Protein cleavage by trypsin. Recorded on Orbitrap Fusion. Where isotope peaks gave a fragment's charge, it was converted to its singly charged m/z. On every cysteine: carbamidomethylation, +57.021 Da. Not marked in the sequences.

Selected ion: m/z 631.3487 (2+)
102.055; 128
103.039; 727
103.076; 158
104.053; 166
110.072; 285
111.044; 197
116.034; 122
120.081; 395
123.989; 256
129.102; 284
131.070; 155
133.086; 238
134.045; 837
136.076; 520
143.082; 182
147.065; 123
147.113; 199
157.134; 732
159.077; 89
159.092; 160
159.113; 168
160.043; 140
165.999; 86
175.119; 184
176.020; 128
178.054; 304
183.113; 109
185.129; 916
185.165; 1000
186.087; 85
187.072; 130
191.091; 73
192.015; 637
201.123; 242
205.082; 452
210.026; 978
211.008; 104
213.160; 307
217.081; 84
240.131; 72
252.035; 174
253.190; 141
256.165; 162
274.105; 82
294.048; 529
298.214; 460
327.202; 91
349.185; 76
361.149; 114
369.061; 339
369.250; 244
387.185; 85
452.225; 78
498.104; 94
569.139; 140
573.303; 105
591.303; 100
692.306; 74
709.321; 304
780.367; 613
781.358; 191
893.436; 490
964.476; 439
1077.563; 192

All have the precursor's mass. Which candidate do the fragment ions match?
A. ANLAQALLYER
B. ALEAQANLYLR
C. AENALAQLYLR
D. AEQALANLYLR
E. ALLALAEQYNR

Candidate E, ALLALAEQYNR. Matching the b and y ions to the spectrum gives 2 for A, 3 for B, 1 for C, 1 for D and 10 for E.

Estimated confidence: high
Fragment annotation: 102.06 = E immonium, 136.08 = Y immonium, 157.13 = a2, 175.12 = y1, 185.13 = b2, 256.17 = int(ALA), 298.21 = b3, 369.25 = b4, 452.23 = y3, 692.31 = y5-NH3, 709.32 = y5, 780.37 = y6, 893.44 = y7, 964.48 = y8, 1077.56 = y9